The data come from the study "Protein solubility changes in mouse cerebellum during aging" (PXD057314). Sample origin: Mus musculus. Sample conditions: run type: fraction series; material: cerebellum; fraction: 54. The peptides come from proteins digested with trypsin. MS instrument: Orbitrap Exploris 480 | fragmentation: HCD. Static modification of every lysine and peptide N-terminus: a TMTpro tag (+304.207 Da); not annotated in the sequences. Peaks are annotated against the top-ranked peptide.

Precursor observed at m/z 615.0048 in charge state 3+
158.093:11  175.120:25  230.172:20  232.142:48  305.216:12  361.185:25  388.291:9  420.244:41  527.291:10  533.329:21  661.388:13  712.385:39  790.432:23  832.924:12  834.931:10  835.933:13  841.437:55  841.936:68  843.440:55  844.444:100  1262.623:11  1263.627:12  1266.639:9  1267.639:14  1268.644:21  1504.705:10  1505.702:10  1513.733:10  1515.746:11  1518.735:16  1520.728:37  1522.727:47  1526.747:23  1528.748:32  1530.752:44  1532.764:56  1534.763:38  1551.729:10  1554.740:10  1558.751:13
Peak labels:
y1 +R	175.120
y2 +G	232.142
y3 +E	361.185
y6++ +MKE	527.291
y9++ +LQE	712.385
b1 +D	420.244
b2 +L	533.329
b3 +Q	661.388
b4 +E	790.432
y1-NH3	158.093
intact tag	305.216
What it could be:
  DLQEMKEEGR (confidence 99%)
Theoretical neutral mass: 1841.9802 Da
Precursor error: +6.7 ppm
Intensity explained: 26%
Protein's organism: Mus musculus
Neutral mass: 1841.993 Da